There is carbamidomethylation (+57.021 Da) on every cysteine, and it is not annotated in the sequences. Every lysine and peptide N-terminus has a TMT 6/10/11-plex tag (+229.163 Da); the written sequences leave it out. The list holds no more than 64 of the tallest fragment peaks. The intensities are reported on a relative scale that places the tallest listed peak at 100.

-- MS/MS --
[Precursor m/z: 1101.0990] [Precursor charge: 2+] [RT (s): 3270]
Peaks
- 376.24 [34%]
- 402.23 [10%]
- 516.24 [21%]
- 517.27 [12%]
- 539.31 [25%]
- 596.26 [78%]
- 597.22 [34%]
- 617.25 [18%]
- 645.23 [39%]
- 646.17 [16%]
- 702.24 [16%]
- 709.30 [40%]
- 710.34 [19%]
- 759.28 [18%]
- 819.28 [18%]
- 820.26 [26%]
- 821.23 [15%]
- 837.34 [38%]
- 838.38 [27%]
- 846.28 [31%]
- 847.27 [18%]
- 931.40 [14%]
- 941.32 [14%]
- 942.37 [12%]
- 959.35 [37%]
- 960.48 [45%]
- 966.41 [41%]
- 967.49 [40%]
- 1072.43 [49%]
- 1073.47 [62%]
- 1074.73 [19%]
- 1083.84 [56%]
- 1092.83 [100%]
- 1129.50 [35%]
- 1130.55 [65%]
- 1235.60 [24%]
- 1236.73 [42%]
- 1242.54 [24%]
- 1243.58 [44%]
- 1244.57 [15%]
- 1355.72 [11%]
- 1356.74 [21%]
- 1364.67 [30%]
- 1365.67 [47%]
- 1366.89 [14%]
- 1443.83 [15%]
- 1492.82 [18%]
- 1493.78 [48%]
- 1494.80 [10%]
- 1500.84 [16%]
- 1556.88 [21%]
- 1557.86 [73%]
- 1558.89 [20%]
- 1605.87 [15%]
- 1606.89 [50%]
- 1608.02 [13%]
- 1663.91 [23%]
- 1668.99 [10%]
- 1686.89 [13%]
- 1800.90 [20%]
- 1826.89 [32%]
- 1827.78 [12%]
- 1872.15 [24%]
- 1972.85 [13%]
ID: TANEGGSLLYEQLGYK (prob. 0.99)
Modified residues: only the fixed ones
Precursor error: +2.4 ppm
Intensity explained: 49%
Cleavages seen: 14 of 15
Protein: Sodium-coupled neutral amino acid symporter 2 (SLC38A2, Q96QD8)
Species: Homo sapiens
Observed mass: 2200.183 Da
Residues whose order the peaks leave open: T1-A2
Assignments: 376.24 y1, 402.23 b2, 516.24 b3, 539.31 y2, 596.26 y3, 597.22 y3 isotope, 617.25 a4, 645.23 b4, 646.17 b4 isotope, 702.24 b5, 709.30 y4, 710.34 y4 isotope, 759.28 b6, 819.28 y5-H2O, 820.26 y5-NH3, 821.23 y5-NH3 isotope, 837.34 y5, 846.28 b7, 847.27 b7 isotope, 931.40 a8, 941.32 b8-H2O, 959.35 b8, 966.41 y6, 1072.43 b9, 1092.83 parent-NH3++, 1129.50 y7, 1235.60 b10, 1242.54 y8, 1355.72 y9, 1364.67 b11, 1556.88 y12

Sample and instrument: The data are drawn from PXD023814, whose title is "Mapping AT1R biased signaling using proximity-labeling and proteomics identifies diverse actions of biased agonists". Source species: Homo sapiens. Experimental condition: material: cells (streptavidin-enriched proximity-labeled proteins); genotype: doxycycline-inducible AT1R-APEX overexpression; extract: biotin-streptavidin enrichment; method: TMT multiplexed labeling, Orbitrap. The sample was digested using trypsin. Fragmented by CID. Expect fragment mass errors of up to 0.5 m/z.